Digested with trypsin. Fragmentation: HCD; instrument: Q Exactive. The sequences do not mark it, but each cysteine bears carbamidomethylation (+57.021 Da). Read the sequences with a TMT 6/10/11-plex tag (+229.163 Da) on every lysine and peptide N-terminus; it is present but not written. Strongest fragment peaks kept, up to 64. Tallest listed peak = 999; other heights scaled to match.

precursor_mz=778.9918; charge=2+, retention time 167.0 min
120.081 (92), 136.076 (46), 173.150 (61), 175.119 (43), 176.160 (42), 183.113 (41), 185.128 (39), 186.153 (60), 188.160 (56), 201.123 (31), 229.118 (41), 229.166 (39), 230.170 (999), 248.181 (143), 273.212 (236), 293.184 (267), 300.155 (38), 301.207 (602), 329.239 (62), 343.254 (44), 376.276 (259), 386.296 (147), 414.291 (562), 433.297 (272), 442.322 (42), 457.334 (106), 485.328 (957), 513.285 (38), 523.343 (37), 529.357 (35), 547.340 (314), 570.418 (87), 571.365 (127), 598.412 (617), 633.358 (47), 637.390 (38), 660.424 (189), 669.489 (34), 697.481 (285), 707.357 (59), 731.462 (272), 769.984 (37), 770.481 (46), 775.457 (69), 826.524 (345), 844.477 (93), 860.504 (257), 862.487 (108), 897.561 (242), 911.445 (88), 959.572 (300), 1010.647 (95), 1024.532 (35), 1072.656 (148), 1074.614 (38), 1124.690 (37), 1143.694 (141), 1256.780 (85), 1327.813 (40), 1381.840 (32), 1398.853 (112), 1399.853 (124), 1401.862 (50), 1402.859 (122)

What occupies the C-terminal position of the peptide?
K (lysine).

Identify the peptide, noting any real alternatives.
ALAIVEALNGK
Assignment confidence: 0.99

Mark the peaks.
ion	m/z
LA internal	185.128
VE-CO internal	201.123
VE internal	229.118
intact tag	230.170
a1	273.212
VEA internal	300.155
b1	301.207
y1	376.276
a2	386.296
b2	414.291
y2	433.297
a3	457.334
b3	485.328
y3	547.340
a4	570.418
b4	598.412
y4	660.424
a5	669.489
b5	697.481
y5	731.462
precursor-H2O++	769.984
precursor-NH3++	770.481
b6	826.524
y6	860.504
b7	897.561
y7	959.572
b8	1010.647
y8	1072.656
b9	1124.690
y9	1143.694
y10	1256.780

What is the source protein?
Parkinson disease protein 7 (PARK7, Q99497), residues 165 to 175.

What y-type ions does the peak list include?
y1, y2, y3, y4, y5, y6, y7, y8, y9 and y10.

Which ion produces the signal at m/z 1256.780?
The identity of the m/z 1256.780 peak is y10: the last 10 residues (LAIVEALNGK), charge 1+.